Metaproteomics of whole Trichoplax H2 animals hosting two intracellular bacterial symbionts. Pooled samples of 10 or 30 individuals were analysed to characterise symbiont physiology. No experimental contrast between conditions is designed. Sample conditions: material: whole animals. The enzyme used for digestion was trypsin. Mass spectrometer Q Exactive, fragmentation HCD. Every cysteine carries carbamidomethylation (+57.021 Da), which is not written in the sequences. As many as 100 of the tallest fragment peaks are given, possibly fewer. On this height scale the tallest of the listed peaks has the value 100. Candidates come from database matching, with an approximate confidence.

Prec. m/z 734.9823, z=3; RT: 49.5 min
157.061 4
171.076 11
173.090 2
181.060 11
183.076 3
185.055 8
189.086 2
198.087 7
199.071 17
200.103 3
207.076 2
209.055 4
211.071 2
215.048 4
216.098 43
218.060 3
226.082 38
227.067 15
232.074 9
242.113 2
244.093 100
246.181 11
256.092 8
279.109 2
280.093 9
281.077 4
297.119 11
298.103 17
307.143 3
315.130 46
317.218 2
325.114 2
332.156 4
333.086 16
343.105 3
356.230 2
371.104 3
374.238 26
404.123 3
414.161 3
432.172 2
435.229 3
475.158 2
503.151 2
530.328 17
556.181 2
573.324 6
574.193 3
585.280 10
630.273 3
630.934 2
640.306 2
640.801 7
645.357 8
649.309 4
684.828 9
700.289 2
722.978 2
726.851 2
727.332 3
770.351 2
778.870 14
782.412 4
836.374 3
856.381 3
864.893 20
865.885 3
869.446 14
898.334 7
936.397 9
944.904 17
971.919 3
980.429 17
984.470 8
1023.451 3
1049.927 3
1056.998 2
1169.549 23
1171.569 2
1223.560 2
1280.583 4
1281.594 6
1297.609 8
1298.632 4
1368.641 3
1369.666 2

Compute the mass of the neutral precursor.
Neutral mass: 2201.925 Da; formula: (m/z − 1.00728) × 3.

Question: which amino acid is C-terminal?
Lysine, i.e. K.

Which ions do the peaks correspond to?
internal ST-H2O at 171.076, internal TA at 173.090, internal ST at 189.086, internal AQ at 200.103, a2 at 216.098, internal CG at 218.060, b2-H2O at 226.082, b2-NH3 at 227.067, internal AC at 232.074, b2 at 244.093, y2 at 246.181, b3-H2O at 297.119, b3-NH3 at 298.103, b3 at 315.130, y3 at 317.218, internal CGD at 333.086, y4-H2O at 356.230, y4 at 374.238, internal ACGD at 404.123, y9^2 at 435.229, b4 at 475.158, y6 at 530.328, y12^2 at 585.280, y19^3 at 630.273, y13-H2O^2 at 640.306, y13-NH3^2 at 640.801, y7 at 645.357, y13^2 at 649.309, y14^2 at 684.828, y16-NH3^2 at 770.351, y16^2 at 778.870, y8 at 782.412, y17^2 at 836.374, y18-NH3^2 at 856.381, y18^2 at 864.893, y9 at 869.446, y19-NH3^2 at 936.397, y19^2 at 944.904, y20-NH3^2 at 971.919, y20^2 at 980.429, y10 at 984.470, y12 at 1169.549, y13-NH3 at 1280.583, y13 at 1297.609, y14 at 1368.641

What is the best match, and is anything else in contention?
NEACGDSTAQGQDSHDGVGAVK [0.99]